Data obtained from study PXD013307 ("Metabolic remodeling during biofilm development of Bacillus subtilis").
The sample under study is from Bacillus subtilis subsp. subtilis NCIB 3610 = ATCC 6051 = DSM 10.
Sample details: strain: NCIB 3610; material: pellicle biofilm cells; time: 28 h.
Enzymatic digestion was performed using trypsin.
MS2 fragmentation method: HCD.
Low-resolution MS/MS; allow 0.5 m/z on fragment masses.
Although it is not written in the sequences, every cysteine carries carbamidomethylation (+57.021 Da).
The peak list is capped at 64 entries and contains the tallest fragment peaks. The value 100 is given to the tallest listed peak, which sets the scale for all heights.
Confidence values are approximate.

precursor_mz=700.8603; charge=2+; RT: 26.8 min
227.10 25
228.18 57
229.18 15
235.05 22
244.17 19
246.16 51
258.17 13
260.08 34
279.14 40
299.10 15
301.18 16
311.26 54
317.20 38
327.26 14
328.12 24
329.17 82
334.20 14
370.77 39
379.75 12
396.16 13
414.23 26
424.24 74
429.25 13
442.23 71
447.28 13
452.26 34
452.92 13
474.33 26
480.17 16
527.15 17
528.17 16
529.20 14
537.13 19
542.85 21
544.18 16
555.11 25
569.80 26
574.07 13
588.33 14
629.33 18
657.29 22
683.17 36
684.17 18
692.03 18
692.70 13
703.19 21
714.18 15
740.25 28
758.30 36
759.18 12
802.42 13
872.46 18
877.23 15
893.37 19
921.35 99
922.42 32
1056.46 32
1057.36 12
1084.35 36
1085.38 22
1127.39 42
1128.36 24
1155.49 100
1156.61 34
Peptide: SRGENITYYAVK [99%]
PTMs: none
Calculated mass: 1399.7096 Da
Explained intensity: 49%
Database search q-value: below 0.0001
Protein: Uncharacterized UDP-glucosyltransferase YojK (yojK, O31853)
Protein's organism: Bacillus subtilis
Precursor neutral mass: 1399.706 Da
Fragment annotation: 227.10 is b2-NH3, 228.18 is y2-H2O, 244.17 is b2, 246.16 is y2, 299.10 is y3-H2O, 301.18 is b3, 317.20 is y3, 329.17 is b6++, 379.75 is b7++, 429.25 is y7++, 480.17 is y4, 527.15 is b5-NH3, 542.85 is b9++, 544.18 is b5, 629.33 is a6, 657.29 is b6, 692.03 is p-H2O++, 740.25 is b7-H2O, 758.30 is b7, 759.18 is b7 isotope, 893.37 is a8, 921.35 is b8, 922.42 is b8 isotope, 1084.35 is b9, 1085.38 is b9 isotope, 1155.49 is b10, 1156.61 is b10 isotope